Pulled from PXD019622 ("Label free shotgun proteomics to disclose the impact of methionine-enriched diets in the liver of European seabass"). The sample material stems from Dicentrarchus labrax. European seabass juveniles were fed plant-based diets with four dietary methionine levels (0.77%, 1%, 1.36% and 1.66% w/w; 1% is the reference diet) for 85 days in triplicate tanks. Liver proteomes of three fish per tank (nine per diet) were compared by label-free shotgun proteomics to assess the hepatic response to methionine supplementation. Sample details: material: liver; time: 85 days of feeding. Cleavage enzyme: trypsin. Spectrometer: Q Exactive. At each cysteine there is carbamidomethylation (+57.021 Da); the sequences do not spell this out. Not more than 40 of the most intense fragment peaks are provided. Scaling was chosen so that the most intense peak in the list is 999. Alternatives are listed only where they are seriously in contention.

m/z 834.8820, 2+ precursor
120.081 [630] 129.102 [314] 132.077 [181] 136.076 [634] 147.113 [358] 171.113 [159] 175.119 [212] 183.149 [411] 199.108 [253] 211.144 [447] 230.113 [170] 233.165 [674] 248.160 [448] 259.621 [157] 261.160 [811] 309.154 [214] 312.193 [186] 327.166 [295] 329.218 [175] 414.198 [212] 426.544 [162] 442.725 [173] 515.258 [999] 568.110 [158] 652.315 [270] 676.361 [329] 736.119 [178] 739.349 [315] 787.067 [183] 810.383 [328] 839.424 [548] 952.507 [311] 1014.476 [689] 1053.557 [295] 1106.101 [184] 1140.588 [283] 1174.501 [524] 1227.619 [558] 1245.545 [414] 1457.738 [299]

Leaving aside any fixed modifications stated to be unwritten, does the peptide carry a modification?
No modification to report.

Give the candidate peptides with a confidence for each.
FLYACGFASHPNER 99%

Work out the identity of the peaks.
120.081 is immonium F, 136.076 is immonium Y, 175.119 is y_1+, 233.165 is a_2+, 261.160 is b_2+, 515.258 is y_4+, 652.315 is y_5+, 739.349 is y_6+, 810.383 is y_7+, 1014.476 is y_9+, 1174.501 is y_10+, 1245.545 is y_11+
Probably co-isolated: LPTQSSTLYSNNITK/2 at m/z 833.94, with 147.113 is y_1+, 211.144 is b_2+, 248.160 is y_2+, 312.193 is b_3+, 676.361 is y_6+, 839.424 is y_7+, 952.507 is y_8+, 1053.557 is y_9+, 1140.588 is y_10+, 1227.619 is y_11+